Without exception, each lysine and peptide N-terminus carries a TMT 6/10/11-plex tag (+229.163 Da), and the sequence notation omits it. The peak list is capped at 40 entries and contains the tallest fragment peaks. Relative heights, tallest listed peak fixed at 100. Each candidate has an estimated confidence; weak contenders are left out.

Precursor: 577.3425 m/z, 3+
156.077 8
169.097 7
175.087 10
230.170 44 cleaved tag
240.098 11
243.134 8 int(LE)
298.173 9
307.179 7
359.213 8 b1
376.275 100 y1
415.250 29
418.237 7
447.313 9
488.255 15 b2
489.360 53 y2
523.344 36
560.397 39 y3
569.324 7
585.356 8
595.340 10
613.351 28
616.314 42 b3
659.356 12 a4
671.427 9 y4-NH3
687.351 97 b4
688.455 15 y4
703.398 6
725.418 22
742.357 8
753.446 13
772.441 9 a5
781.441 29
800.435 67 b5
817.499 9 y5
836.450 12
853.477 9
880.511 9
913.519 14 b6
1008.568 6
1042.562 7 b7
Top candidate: EEQALLEQAIK, very high
Monoisotopic mass: 1729.0027 Da; Intensity explained: 64%; Cleavages seen: 10 of 10; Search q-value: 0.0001; Measured neutral mass: 1729.006 Da; Residues whose order the peaks leave open: none

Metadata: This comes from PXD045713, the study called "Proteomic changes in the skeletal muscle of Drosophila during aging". This one is from Drosophila melanogaster. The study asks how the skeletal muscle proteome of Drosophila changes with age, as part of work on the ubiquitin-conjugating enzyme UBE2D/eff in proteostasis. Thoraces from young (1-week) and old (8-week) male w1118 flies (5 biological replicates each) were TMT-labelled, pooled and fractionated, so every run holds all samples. The sample: run type: fraction series; strain: w1118; material: thorax (skeletal muscle), male; mixed conditions: age 1 week and 8 weeks; fraction: 6. Proteolysis: trypsin. These are HCD spectra acquired on Orbitrap Fusion.